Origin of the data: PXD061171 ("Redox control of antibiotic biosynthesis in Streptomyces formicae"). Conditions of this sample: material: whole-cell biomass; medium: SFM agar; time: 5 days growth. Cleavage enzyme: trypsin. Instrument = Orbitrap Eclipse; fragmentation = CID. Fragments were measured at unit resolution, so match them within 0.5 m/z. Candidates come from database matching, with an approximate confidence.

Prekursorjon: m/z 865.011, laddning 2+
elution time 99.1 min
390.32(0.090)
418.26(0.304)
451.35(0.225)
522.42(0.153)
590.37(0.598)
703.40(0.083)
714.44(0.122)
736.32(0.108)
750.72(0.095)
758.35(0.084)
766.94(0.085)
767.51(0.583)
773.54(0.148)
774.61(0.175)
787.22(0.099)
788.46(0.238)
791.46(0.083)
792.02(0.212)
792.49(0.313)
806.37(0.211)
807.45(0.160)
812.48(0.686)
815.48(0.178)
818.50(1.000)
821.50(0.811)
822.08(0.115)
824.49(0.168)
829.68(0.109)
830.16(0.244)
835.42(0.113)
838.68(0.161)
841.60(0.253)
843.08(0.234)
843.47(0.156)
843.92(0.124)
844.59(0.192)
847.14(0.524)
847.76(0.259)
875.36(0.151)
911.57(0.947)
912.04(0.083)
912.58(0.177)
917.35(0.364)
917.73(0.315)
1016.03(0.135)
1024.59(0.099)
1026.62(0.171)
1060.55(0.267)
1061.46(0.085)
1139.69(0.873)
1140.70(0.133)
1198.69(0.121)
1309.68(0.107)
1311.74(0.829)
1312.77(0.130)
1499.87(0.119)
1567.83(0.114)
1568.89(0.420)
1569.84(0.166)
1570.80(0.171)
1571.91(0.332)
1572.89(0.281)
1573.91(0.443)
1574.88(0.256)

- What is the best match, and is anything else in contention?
  [TMTpro]-IGDLDVPALLAATR (99%)

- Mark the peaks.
  y8 812.48; y9 911.57; y10 1026.62; y11 1139.69; y13 1311.74; b3 590.37; b4 703.40; b5 818.50; b6 917.35; b9 1198.69; a1 390.32; y4 or b1 418.26; y11 isotope 1140.70; y13 isotope 1312.77

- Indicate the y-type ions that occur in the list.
  y8, y9, y10, y11 and y13.